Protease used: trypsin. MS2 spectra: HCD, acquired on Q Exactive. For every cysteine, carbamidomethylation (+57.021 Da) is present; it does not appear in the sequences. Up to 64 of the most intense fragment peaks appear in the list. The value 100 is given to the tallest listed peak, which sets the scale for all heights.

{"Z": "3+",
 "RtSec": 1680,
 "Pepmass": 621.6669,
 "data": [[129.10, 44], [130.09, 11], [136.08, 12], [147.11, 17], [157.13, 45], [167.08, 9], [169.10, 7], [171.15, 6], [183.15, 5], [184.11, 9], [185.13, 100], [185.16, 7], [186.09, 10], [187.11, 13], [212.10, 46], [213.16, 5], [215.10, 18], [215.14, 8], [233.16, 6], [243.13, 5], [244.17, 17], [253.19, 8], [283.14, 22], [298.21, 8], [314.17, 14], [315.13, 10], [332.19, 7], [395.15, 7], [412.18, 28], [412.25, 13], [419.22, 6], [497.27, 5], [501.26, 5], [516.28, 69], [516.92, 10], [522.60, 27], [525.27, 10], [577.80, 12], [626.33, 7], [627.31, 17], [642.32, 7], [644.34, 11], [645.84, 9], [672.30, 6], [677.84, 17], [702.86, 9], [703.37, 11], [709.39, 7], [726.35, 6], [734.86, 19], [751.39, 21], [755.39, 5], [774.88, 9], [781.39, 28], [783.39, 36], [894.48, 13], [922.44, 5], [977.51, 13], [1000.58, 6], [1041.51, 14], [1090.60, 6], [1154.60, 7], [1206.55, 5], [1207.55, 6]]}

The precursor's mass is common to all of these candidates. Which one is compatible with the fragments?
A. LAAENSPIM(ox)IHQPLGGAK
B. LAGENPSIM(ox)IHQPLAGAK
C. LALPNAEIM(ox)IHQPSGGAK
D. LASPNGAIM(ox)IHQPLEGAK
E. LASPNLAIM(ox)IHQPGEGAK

LALPNAEIM(ox)IHQPSGGAK, choice C. The b and y ion matches total 3 for A, 3 for B, 17 for C, 2 for D and 2 for E.

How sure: 99%
Ions assigned:
185.13 → b(2)
516.28 → y(6)
212.10 → int PN
157.13 → a(2)
129.10 → y(1)-H2O
783.39 → y(15)++
412.18 → int PNAE
781.39 → y(8)
522.60 → y(15)+++
283.14 → int PNA
751.39 → y(15)-CH4SO++
734.86 → y(14)++
677.84 → y(13)++
627.31 → y(7)-NH3
147.11 → y(1)
314.17 → int AEI
1041.51 → y(10)
894.48 → y(9)
977.51 → y(10)-CH4SO
577.80 → y(11)++
703.37 → y(14)-CH4SO++ M+1
644.34 → y(7)
130.09 → y(1)-NH3
525.27 → int PNAEI
186.09 → int NA
315.13 → int NAE
184.11 → int PN-CO
702.86 → y(14)-CH4SO++
774.88 → y(15)-NH3++
645.84 → y(13)-CH4SO++
298.21 → b(3)
215.14 → int EI-CO
626.33 → y(7)-H2O
709.39 → b(7)
1154.60 → y(11)
642.32 → y(12)++
332.19 → y(4)
672.30 → int PNAEIM(ox)
1090.60 → y(11)-CH4SO
419.22 → y(5)
726.35 → y(14)-NH3++
243.13 → int EI